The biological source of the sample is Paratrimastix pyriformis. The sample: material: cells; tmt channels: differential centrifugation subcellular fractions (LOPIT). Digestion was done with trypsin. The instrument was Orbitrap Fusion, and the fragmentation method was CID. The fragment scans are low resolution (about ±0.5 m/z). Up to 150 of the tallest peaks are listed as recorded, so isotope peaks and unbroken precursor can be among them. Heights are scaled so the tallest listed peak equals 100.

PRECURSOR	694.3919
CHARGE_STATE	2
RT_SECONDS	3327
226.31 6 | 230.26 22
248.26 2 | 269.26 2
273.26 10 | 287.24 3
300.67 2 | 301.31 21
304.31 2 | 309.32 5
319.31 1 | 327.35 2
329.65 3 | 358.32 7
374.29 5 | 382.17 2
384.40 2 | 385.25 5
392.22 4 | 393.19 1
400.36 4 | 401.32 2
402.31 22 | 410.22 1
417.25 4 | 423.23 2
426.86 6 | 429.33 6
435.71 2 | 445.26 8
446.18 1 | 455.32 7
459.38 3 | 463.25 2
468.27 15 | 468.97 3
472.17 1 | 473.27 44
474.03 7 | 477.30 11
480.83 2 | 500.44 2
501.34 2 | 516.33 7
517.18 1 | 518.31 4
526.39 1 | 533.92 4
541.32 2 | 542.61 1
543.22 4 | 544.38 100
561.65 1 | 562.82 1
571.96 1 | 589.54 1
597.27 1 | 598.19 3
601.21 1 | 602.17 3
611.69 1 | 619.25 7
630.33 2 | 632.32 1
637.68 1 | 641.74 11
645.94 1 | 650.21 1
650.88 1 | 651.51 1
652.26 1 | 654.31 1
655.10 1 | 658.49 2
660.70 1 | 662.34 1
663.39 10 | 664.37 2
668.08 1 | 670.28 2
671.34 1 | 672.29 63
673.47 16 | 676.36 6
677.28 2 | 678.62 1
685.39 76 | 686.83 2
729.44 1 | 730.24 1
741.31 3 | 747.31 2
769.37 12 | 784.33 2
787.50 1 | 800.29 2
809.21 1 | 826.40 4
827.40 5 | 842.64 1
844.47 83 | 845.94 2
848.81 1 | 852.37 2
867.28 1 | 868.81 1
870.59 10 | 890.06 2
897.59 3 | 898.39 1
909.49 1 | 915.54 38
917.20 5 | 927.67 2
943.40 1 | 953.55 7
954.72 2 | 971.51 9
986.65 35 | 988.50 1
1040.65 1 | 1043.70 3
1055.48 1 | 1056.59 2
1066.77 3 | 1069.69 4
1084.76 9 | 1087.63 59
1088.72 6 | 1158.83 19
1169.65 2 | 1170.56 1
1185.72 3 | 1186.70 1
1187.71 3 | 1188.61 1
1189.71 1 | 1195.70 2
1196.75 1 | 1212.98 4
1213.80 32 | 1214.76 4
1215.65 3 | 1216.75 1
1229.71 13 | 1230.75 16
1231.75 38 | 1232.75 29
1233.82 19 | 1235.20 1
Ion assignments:
| m/z | ion |
|---|---|
| 304.31 | y2 |
| 417.25 | y3 |
| 518.31 | y4 |
| 619.25 | y5 |
| 747.31 | y6 |
| 844.47 | y7 |
| 915.54 | y8 |
| 986.65 | y9 |
| 1087.63 | y10 |
| 301.31 | b1 |
| 402.31 | b2 |
| 473.27 | b3 |
| 544.38 | b4 |
| 769.37 | b6 |
| 870.59 | b7 |
| 971.51 | b8 |
| 1084.76 | b9 |
| 1213.80 | b10 |
| 287.24 | y2-NH3 |
| 400.36 | y3-NH3 |
| 501.34 | y4-NH3 |
| 826.40 | y7-H2O |
| 827.40 | y7-NH3 |
| 897.59 | y8-H2O |
| 1069.69 | y10-H2O |
| 384.40 | b2-H2O |
| 455.32 | b3-H2O |
| 953.55 | b8-H2O |
| 1066.77 | b9-H2O |
| 1195.70 | b10-H2O |
| 273.26 | a1 |
| 445.26 | a3 |
| 516.33 | a4 |
| 685.39 | p-H2O^2 |
| 898.39 | y8-H2O+i |
| 954.72 | b8-H2O+i |
| 1088.72 | y10+i |
| 1214.76 | b10+i |
Match: (tmt)-ATAAPQTTLER, 99%
Theoretical neutral mass: 1386.7670 Da
Explained intensity: 57%
Cleavages seen: 10 of 10
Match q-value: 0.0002
Protein: Protein kinase domain-containing protein (PAPYR_12058, A0ABQ8U2J3)
Residues: 199-209
Protein's organism: Paratrimastix pyriformis
Precursor neutral mass: 1386.769 Da